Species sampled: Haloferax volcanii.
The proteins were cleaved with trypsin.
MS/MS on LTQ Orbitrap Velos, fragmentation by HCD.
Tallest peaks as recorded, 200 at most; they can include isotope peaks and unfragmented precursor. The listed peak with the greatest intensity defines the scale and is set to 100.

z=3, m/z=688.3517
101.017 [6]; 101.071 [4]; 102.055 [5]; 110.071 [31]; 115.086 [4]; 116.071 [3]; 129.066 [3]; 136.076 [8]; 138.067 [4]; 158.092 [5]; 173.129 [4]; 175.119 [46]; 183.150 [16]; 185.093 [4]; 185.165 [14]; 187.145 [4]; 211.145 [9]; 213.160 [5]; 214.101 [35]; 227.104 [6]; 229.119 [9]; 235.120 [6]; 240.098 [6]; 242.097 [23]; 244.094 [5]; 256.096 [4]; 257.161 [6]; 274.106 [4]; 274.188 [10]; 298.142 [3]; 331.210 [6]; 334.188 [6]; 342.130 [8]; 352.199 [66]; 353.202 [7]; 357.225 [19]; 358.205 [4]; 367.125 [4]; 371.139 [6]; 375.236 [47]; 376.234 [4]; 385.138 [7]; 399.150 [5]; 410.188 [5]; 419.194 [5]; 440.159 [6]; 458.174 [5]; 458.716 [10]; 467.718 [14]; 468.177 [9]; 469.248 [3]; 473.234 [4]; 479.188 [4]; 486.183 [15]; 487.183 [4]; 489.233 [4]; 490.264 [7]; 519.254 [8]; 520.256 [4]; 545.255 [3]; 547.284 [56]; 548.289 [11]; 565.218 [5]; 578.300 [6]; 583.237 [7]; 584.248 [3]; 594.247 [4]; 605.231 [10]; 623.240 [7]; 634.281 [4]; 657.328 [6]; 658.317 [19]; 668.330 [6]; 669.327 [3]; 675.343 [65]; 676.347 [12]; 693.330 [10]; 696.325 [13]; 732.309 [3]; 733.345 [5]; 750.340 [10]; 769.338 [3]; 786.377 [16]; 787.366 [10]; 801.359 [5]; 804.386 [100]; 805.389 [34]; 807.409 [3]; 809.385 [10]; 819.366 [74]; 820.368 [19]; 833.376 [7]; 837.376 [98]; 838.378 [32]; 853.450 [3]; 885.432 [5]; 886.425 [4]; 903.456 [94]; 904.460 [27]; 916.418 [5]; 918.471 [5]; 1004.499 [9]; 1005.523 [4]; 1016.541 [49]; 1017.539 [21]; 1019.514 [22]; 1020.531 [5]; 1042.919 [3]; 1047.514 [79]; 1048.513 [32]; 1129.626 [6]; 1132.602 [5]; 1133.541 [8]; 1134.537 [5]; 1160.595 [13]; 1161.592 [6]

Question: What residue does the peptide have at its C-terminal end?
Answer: Arginine (R)

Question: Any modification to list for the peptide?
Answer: No reportable modification.

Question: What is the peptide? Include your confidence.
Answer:
- TLHPEDGSPIIVEQGDTVR, 99%

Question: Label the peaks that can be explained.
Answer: 175.12 is y(1) | 274.19 is y(2) | 375.24 is y(3) | 490.26 is y(4) | 547.28 is y(5) | 675.34 is y(6) | 804.39 is y(7) | 903.46 is y(8) | 1016.54 is y(9) | 1129.63 is y(10) | 352.20 is b(3) | 578.30 is b(5) | 750.34 is b(7) | 837.38 is b(8) | 419.19 is b(8)^2 | 467.72 is b(9)^2 | 1047.51 is b(10) | 1160.60 is b(11) | 158.09 is y(1)-NH3 | 257.16 is y(2)-NH3 | 357.23 is y(3)-H2O | 358.21 is y(3)-NH3 | 473.23 is y(4)-NH3 | 657.33 is y(6)-H2O | 658.32 is y(6)-NH3 | 786.38 is y(7)-H2O | 787.37 is y(7)-NH3 | 334.19 is b(3)-H2O | 819.37 is b(8)-H2O | 410.19 is b(8)-H2O^2 | 916.42 is b(9)-H2O | 458.72 is b(9)-H2O^2 | 187.15 is a(2) | 809.39 is a(8) | 1019.51 is a(10) | 1132.60 is a(11) | 183.15 is internal PI-CO | 185.09 is internal SP | 185.17 is internal IV-CO | 211.15 is internal PI | 213.16 is internal IV | 227.10 is internal PE | 229.12 is internal VE | 235.12 is internal HP | 274.11 is internal GDT | 342.13 is internal PED | 399.15 is internal PEDG | 479.19 is internal HPED | 486.18 is internal PEDGS | 583.24 is internal PEDGSP | 101.07 is imm. Q | 102.06 is imm. E | 110.07 is imm. H | 353.20 is b(3) 13C | 487.18 is internal PEDGS 13C | 548.29 is y(5) 13C | 676.35 is y(6) 13C | 805.39 is y(7) 13C | 820.37 is b(8)-H2O 13C | 838.38 is b(8) 13C | 904.46 is y(8) 13C | 1017.54 is y(9) 13C | 1048.51 is b(10) 13C | 1161.59 is b(11) 13C

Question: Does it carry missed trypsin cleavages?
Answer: No missed cleavages.